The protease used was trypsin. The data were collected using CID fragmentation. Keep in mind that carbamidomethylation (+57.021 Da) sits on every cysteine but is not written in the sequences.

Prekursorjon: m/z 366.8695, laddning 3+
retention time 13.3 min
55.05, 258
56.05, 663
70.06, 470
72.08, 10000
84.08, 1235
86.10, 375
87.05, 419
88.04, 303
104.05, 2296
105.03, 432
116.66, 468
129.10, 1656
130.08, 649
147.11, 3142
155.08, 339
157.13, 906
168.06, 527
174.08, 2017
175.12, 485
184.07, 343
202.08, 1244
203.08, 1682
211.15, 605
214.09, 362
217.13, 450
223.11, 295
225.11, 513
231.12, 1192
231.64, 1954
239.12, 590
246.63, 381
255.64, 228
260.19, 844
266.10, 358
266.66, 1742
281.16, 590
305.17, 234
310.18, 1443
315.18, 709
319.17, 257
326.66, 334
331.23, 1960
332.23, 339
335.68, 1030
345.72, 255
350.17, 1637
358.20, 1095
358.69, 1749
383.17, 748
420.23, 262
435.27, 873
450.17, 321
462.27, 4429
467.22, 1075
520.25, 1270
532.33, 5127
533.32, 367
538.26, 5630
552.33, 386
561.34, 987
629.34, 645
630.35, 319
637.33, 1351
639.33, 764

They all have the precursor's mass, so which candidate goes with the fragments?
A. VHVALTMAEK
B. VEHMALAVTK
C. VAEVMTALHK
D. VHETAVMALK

VHETAVMALK, listed as D. Ion types: b and y; matched: 1 for A, 1 for B, 1 for C and 10 for D.

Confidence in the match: confident
Labelled peaks:
72.08	imm(V)
84.08	imm(K-NH3)
86.10	imm(L/I)
104.05	imm(M)
129.10	y1-H2O
147.11	y1
203.08	internal MA
225.11	b4-H2O 2+
231.12	internal VM
231.64	y4 2+
260.19	y2
319.17	b6 2+
331.23	y3
462.27	y4
467.22	b4
520.25	b5-H2O
538.26	b5
561.34	y5
637.33	b6